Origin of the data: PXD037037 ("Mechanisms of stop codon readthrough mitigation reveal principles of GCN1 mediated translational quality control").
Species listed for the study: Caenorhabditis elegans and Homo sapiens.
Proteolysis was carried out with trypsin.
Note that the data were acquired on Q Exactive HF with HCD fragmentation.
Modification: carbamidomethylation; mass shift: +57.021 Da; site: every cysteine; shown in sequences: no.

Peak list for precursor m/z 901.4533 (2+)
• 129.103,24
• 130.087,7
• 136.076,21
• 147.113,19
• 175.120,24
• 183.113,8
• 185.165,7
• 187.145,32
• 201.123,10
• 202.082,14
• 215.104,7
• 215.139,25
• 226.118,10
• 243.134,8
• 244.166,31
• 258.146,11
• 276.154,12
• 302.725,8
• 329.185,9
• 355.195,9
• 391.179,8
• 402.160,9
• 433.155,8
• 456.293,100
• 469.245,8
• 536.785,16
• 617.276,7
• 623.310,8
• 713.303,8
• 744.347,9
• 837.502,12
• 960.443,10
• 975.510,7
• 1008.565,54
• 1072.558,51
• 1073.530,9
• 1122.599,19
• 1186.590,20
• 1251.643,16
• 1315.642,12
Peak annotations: [(175.120, "y1"), (456.293, "y4"), (975.510, "y9"), (1072.558, "y10"), (536.785, "y10++"), (1186.590, "y11"), (1315.642, "y12"), (215.139, "b2"), (329.185, "b3"), (1008.565, "y10-CH4SO"), (1251.643, "y12-CH4SO"), (469.245, "b5-H2O"), (713.303, "b7-NH3"), (187.145, "a2"), (202.082, "int NS"), (402.160, "int NSAE"), (433.155, "int PGMM(ox)"), (617.276, "int PGMM(ox)AI")]
Candidate: TINSAENPGMM(ox)AIPLAR
Estimated probability: 0.60
Runners-up: TINSAENPGM(ox)MAIPLAR, probability 0.35
The peaks do not settle the modification site.